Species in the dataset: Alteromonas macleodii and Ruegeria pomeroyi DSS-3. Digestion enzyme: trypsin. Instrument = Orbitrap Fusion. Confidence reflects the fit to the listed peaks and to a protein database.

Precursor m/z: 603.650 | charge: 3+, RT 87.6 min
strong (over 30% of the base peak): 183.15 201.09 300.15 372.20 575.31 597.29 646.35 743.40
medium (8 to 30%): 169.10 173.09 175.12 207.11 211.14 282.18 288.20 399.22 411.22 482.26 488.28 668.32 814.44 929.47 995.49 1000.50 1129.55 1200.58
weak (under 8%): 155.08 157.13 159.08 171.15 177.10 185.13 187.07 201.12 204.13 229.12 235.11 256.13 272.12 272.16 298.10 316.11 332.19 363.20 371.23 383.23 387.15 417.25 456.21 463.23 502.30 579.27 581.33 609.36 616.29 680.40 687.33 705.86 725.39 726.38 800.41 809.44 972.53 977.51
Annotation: 157.13 is LA-CO internal; 159.08 is AS internal; 169.10 is AP internal; 173.09 is a2; 175.12 is y1; 183.15 is PL-CO internal; 185.13 is LA internal; 187.07 is AD internal; 201.09 is b2; 201.12 is EV-CO internal; 211.14 is PL internal; 229.12 is EV internal; 256.13 is PAS internal; 272.12 is AEA internal; 272.16 is a3; 282.18 is PLA internal; 288.20 is y2; 298.10 is EAD-H2O internal; 300.15 is b3; 316.11 is EAD internal; 363.20 is y7-H2O^2; 371.23 is a4; 372.20 is y7^2; 387.15 is AEAD internal; 399.22 is b4; 411.22 is PLAE internal; 417.25 is y3; 456.21 is PASAE internal; 482.26 is PLAEA internal; 488.28 is y4; 575.31 is y5; 597.29 is PLAEAD internal; 609.36 is b6; 646.35 is y6; 680.40 is b7; 705.86 is y14^2; 725.39 is y7-H2O; 726.38 is y7-NH3; 743.40 is y7; 809.44 is b8; 814.44 is y8; 929.47 is y9; 995.49 is b10; 1000.50 is y10; 1129.55 is y11; 1200.58 is y12
Sequences that fit:
  AEVVPLAEADAPASAEIR (firm, 99%)
Modifications: none | Molecular formula: C78H129N21O28 | Bond coverage: 15 of 17 | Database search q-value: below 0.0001 | Protein's organism: Ruegeria pomeroyi | Order taken from the database: A1-E2, P5-L6